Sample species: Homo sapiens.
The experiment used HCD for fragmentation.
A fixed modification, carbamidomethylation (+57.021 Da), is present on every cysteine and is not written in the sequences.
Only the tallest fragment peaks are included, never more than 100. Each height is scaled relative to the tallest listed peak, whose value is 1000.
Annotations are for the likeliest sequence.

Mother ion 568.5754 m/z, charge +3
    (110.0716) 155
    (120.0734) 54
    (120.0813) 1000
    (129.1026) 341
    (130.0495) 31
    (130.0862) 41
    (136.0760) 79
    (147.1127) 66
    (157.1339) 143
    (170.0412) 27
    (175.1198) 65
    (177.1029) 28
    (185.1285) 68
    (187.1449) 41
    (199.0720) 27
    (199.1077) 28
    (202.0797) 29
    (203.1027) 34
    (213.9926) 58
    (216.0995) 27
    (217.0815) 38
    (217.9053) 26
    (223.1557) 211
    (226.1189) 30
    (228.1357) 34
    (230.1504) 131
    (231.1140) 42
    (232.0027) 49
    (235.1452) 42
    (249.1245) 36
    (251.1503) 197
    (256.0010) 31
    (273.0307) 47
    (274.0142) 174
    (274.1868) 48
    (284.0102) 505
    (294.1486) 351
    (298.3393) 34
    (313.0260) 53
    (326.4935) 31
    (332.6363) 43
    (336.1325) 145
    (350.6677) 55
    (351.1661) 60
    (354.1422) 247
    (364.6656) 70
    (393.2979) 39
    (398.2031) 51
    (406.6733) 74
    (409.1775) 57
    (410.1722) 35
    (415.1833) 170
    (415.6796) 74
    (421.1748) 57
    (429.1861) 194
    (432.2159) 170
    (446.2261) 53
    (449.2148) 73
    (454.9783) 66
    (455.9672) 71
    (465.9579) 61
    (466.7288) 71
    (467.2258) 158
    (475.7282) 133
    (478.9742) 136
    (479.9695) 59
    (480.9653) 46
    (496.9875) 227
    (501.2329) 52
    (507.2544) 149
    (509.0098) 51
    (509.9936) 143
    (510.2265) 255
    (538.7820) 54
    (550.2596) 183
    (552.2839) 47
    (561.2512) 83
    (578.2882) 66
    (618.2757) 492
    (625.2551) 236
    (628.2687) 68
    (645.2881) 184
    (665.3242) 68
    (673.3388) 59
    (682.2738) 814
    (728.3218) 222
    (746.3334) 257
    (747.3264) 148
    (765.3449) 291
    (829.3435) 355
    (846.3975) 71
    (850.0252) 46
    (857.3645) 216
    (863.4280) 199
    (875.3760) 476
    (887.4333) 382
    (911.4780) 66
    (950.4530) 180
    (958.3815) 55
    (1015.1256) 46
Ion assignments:
Imm-F 120.0813
y1-H2O 129.1026
y1-NH3 130.0862
y1 147.1127
a2 230.1504
y2 294.1486
y6-H2O++ 332.6363
b7-H2O++ 364.6656
y3 409.1775
int FGDT 421.1748
b8-H2O++ 429.1861
y4-CH4SO 446.2261
b4 501.2329
y4 510.2265
y5-CH4SO 561.2512
y6-CH4SO 618.2757
y5 625.2551
b6-NH3 628.2687
b6 645.2881
y6 682.2738
b7-H2O 728.3218
b7 746.3334
y7-CH4SO 765.3449
y7 829.3435
b8-H2O 857.3645
b8 875.3760
y8 958.3815
Possible identities: {"KEENSGTEFGDTDM[Oxidation]K": "99%"}
Mass error: +3.0 ppm; Protein's organism: Homo sapiens; Precursor neutral mass: 1702.704 Da; Order not shown by the fragments: K1-N4, S5-G6